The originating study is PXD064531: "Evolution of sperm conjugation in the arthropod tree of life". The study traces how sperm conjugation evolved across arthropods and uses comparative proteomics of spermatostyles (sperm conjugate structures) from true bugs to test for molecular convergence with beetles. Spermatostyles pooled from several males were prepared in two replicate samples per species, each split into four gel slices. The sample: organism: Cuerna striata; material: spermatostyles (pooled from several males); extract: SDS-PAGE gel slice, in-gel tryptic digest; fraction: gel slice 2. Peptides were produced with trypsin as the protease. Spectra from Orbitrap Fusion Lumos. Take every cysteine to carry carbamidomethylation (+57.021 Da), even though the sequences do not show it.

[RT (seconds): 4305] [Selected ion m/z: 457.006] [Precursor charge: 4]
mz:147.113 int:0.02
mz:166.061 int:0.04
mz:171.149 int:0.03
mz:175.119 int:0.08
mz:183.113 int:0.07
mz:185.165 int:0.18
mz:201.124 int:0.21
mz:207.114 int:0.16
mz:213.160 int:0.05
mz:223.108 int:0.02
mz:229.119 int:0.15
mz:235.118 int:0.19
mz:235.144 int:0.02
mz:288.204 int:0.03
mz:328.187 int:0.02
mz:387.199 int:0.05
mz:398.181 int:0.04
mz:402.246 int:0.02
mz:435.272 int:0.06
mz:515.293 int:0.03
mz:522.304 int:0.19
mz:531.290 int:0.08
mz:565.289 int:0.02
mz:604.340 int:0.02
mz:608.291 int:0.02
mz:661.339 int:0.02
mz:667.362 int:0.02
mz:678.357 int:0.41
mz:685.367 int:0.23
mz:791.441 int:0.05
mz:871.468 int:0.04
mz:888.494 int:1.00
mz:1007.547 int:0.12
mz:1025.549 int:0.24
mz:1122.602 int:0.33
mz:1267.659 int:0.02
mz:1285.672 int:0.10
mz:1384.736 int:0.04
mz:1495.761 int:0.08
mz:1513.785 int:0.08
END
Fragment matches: y1 = 175.119, y3 = 387.199, y4 = 515.293, y5 = 678.357, y6 = 791.441, y7 = 888.494, y8 = 1025.549, y9 = 1122.602, y10 = 1285.672, y11 = 1384.736, y12 = 1513.785, b2 = 213.160, y7-NH3 = 871.468, y8-H2O = 1007.547, y10-H2O = 1267.659, y12-H2O = 1495.761, a2 = 185.165, int(VE-CO) = 201.124, int(VE) = 229.119, int(PH) = 235.118, int(VVE) = 328.187, int(YPH) = 398.181
Peptide: LVVEVYPHPLYKPDR
Probability correct: 99%
Modified residues: none
Calculated mass: 1823.9934 Da
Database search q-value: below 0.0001
Protein match: Peptidase S1 domain-containing protein (g.13287, A0A1B6GE75)
Measured neutral mass: 1823.995 Da